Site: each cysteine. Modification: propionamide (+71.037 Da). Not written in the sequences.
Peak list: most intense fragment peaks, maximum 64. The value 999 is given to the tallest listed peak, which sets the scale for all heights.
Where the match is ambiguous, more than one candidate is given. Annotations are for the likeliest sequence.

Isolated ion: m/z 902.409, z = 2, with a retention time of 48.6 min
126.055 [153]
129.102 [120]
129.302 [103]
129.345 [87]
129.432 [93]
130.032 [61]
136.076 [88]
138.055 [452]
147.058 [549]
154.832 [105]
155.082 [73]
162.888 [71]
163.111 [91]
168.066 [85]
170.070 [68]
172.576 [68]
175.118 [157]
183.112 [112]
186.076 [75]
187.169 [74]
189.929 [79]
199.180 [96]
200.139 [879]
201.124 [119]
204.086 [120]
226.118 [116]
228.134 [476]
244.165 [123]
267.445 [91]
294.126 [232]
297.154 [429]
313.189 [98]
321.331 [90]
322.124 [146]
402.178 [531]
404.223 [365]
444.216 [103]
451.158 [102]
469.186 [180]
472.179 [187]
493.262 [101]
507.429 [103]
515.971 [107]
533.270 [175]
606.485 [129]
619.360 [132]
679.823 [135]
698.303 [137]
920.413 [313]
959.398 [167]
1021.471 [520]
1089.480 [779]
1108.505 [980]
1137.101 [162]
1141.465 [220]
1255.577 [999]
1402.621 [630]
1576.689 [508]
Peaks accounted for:
175.118: y1
404.223: y4
533.270: y5
920.413: y8
1021.471: y9
1108.505: y10
1255.577: y11
1402.621: y12
1576.689: y13
228.134: b2
402.178: b3
200.139: a2
294.126: internal-CF-CO
322.124: internal-CF
469.186: internal-CFF
Top hit: NICFFSTNCVEGTAR
Confidence: 0.99
Molecular formula: C76H118N22O25S2 | Monoisotopic mass: 1802.8080 Da | Matched intensity: 52% | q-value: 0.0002 | Precursor neutral mass: 1802.803 Da | Order not shown by the fragments: N1-I2, N8-V10, G12-A14

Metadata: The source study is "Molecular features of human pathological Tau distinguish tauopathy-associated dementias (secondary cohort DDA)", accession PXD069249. Species sampled: Homo sapiens. The proteins had been digested by trypsin. Precursors were fragmented using HCD; instrument: Q Exactive HF.